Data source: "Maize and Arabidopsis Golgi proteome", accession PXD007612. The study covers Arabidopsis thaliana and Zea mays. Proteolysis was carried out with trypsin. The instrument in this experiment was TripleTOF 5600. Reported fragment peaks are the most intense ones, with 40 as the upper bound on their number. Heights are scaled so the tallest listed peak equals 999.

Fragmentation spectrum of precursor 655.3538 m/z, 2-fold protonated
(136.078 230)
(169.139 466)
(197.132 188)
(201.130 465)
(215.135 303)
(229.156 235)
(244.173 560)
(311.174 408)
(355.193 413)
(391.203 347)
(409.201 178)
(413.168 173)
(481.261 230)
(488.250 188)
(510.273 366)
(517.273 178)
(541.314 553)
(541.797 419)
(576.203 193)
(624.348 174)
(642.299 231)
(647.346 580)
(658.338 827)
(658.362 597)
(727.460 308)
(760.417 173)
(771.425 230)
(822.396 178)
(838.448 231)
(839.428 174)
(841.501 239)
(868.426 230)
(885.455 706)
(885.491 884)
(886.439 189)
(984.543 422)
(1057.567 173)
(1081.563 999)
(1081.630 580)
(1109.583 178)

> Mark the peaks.
| m/z | ion |
|---|---|
| 244.173 | y2 +PK |
| 488.250 | y4 +DE |
| 658.338 | y6 +GI |
| 771.425 | y7 +L |
| 885.455 | y8 +N |
| 984.543 | y9 +V |
| 1081.563 | y10 +P |
| 541.314 | y10²⁺ |
| 355.193 | y3-H2O |
| 868.426 | y8-NH3 |
| 201.130 | a2 |
| 311.174 | internal PVN |

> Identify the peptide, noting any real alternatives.
EVPVNLGIDEPK, probability 99%

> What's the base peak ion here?
m/z: 1081.563 | Ion: y10 | Description: the last 10 residues (PVNLGIDEPK), charge 1+

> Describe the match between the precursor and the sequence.
Using the theoretical m/z of 655.3535, one obtains an error of +0.4 ppm.